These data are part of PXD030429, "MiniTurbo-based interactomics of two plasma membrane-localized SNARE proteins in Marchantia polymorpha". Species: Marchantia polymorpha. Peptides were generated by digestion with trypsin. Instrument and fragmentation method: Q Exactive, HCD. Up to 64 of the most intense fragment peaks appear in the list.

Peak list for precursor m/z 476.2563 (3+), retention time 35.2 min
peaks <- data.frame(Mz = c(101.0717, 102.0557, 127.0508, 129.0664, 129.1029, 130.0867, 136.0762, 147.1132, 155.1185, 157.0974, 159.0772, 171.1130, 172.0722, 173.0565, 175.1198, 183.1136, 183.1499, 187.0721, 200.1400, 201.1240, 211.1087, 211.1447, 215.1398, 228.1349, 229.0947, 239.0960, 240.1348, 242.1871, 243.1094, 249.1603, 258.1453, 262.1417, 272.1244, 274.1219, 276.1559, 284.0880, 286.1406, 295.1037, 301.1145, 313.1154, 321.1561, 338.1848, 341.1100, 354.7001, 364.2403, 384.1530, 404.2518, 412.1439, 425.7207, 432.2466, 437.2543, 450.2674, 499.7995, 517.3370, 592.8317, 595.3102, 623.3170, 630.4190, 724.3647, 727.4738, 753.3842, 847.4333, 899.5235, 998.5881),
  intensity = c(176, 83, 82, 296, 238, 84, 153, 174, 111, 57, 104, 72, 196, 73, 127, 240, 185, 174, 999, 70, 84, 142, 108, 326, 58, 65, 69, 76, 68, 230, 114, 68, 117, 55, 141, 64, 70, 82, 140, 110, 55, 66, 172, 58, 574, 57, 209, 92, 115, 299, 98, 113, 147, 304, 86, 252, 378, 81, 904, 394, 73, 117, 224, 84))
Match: AGNGEVGDPIIKEK
Certainty: firm
Alternatives: n/a
Chemical formula: C61H103N17O22
Monoisotopic mass: 1425.7464 Da
Bonds covered: 10 of 13
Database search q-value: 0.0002
Taxon: Marchantia polymorpha
Precursor neutral mass: 1425.747 Da
Annotation:
a2: 101.0717
imm E: 102.0557
b2: 129.0664
y1-H2O: 129.1029
y1-NH3: 130.0867
y1: 147.1132
internal GNG: 229.0947
b3: 243.1094
y2-H2O: 258.1453
internal VGD: 272.1244
y2: 276.1559
internal GEV: 286.1406
internal NGE: 301.1145
y6++: 364.2403
y3: 404.2518
b5-NH3: 412.1439
y8++: 450.2674
y9++: 499.7995
y4: 517.3370
y11++: 592.8317
y5: 630.4190
y6: 727.4738
y8: 899.5235
y9: 998.5881